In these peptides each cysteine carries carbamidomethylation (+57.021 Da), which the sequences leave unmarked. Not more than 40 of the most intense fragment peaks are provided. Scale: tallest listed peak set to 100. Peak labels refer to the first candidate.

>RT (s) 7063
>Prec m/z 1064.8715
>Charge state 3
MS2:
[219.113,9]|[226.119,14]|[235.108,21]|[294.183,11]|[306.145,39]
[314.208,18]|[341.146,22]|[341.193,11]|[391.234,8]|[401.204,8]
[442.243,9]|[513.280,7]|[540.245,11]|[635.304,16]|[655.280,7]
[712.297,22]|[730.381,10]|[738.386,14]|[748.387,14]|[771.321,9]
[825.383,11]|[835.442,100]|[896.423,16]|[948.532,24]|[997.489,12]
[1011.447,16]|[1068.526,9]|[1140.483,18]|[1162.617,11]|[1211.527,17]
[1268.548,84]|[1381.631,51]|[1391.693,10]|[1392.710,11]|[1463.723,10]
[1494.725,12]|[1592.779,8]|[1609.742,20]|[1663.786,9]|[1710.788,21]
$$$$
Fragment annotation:
341.146: int PQD
341.193: y3
442.243: y4
513.280: y5
738.386: y7
825.383: b8-NH3
835.442: y8
896.423: y17-H2O++
948.532: y9
997.489: y19++
1162.617: y11
1391.693: y13
Best match: TITPQDSVEDLIAFAEANDVDLPPQATHGK (90%)
PTMs: none | Elemental formula: C139H218N36O50 | Monoisotopic mass: 3191.5623 Da | Share of listed intensity explained: 33% | Bonds covered: 9 of 29 | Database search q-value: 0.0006 | Neutral mass: 3191.593 Da | Residues the ladder does not order: T1-L11, I12-A17, N18-D19, V20-D21, P24-Q25, H28-K30
Further peaks fit a co-eluting peptide: YAALTDILGAEDALGDMDFK (2+, m/z 1065.01): b2 235.108, y2 294.183, b3 306.145, y4 540.245, b6 635.304, y5 655.280, y6 712.297, b7 748.387, y9 1011.447, y10 1140.483, y11 1211.527, y12 1268.548, y13 1381.631, y14 1494.725, y15 1609.742, y16 1710.788

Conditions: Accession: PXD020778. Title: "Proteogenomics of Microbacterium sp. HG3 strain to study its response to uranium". Organism(s): Microbacterium sp. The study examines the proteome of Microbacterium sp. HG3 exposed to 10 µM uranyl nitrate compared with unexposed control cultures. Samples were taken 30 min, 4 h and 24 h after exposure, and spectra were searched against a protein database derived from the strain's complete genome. Conditions of this sample: strain: HG3. Digest: trypsin. Mass spectrometer: Q Exactive HF.